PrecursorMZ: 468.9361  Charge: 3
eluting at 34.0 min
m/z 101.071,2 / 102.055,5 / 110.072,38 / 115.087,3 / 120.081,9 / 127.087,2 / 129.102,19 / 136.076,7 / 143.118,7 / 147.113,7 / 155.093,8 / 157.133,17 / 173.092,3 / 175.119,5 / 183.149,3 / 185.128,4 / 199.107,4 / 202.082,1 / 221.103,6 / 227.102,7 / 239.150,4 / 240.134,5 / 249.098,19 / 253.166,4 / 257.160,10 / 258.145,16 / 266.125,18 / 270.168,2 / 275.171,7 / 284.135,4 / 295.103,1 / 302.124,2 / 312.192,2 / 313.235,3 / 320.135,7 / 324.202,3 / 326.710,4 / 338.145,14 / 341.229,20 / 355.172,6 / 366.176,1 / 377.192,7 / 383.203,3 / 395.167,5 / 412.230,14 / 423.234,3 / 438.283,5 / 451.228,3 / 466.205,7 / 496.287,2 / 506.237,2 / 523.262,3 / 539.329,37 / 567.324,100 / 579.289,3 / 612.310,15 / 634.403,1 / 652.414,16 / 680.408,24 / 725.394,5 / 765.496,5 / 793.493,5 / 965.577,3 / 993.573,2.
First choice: ALRPEILAEHQK
Certainty: 99%
Chemical formula: C62H105N19O18 | Precursor mass error: -1.4 ppm | Intensity explained: 79% | Bond coverage: 9 of 11 | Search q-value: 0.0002 | Protein match: Fructose-bisphosphate aldolase (FBA1, P14540) | Protein's organism: Saccharomyces cerevisiae | Precursor neutral mass: 1403.786 Da | Specificity: one end was not made by the enzyme
Peaks accounted for:
101.07 imm. Q
102.06 imm. E
110.07 imm. H
129.10 y1-H2O
147.11 y1
157.13 a2
185.13 b2
199.11 int(PE-CO)
227.10 int(PE)
257.16 y2-H2O
258.15 y2-NH3
266.13 int(HQ)
275.17 y2
313.24 a3
320.14 int(AEH-H2O)
324.20 b3-NH3
338.15 int(AEH)
341.23 b3
383.20 int(RPE)
395.17 int(EHQ)
412.23 y3
438.28 b4
451.23 int(LAEH)
466.21 int(AEHQ)
496.29 int(LRPE)
523.26 y4-H2O
539.33 a5
567.32 b5
612.31 y5
652.41 a6
680.41 b6
725.39 y6
765.50 a7
793.49 b7
965.58 a9
993.57 b9

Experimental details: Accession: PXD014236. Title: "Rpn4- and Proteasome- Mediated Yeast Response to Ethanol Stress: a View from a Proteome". Sampled organism(s): Saccharomyces cerevisiae. Digestion of the proteins employed trypsin. Instrument for these spectra: Q Exactive HF.